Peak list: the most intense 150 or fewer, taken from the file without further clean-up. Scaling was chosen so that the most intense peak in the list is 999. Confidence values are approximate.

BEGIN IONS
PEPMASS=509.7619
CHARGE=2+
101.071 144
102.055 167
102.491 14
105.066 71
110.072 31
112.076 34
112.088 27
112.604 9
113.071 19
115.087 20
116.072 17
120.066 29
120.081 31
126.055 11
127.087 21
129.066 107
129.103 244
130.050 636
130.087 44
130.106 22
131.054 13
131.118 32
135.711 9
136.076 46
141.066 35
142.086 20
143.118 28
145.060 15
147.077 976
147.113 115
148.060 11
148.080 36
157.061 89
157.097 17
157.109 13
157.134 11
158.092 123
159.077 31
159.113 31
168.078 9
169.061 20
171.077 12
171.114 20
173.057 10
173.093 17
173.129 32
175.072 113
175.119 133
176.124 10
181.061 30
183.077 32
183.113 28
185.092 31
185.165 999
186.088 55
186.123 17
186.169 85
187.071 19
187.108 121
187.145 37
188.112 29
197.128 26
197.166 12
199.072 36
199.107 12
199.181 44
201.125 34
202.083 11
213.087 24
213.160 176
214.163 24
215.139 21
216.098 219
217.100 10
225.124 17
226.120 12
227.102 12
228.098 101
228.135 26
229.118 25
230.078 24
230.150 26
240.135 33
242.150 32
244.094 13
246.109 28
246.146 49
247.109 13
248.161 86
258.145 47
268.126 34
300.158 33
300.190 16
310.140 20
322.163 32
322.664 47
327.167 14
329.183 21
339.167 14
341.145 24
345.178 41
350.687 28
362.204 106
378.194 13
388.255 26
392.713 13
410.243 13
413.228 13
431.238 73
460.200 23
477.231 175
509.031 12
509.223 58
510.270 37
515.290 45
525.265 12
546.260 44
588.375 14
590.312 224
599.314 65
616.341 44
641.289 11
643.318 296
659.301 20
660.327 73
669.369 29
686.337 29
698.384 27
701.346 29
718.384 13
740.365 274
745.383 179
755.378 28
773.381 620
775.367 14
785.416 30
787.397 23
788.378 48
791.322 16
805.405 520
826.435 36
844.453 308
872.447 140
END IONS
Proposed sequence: SSALREEVQ [99%]
Modifications: none | Formula: C41H71N13O17 | Theoretical neutral mass: 1017.5091 Da | Mass error: +0.2 ppm | Matched intensity: 38% | Source protein: Nuclear mitotic apparatus protein 1 (NUMA1, Q14980) | Protein's organism: Homo sapiens | Peptide ends: one end was not made by the enzyme
Interpreted peaks: y1 +Q 147.077 | y2 +V 246.146 | y5 +REE 660.327 | y7 +AL 844.453 | b2 +SS 175.072 | b3 +A 246.109 | b5 +LR 515.290 | b7 +EE 773.381 | b8 +V 872.447 | y1-H2O 129.066 | y1-NH3 130.050 | y2-H2O 228.135 | y2-NH3 229.118 | y7-H2O 826.435 | b2-H2O 157.061 | b3-H2O 228.098 | b7-H2O 755.378 | b7-H2O 2+ 378.194 | a7 745.383 | Q immonium 101.071 | E immonium 102.055 | R-NH3 immonium 112.088 | y1-NH3 isotope 131.054 | y1 isotope 148.080

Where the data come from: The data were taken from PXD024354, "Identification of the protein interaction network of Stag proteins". The sample originates from Homo sapiens. Experimental condition: strain: HCT116 RAD21-mAID-mClover OsTIR1; material: chromatin-bound protein immunoprecipitate. Enzyme used for proteolysis: trypsin. MS/MS acquired on Q Exactive. The peak lists were processed by MaxQuant, which moves fragments of known charge to their 1+ m/z.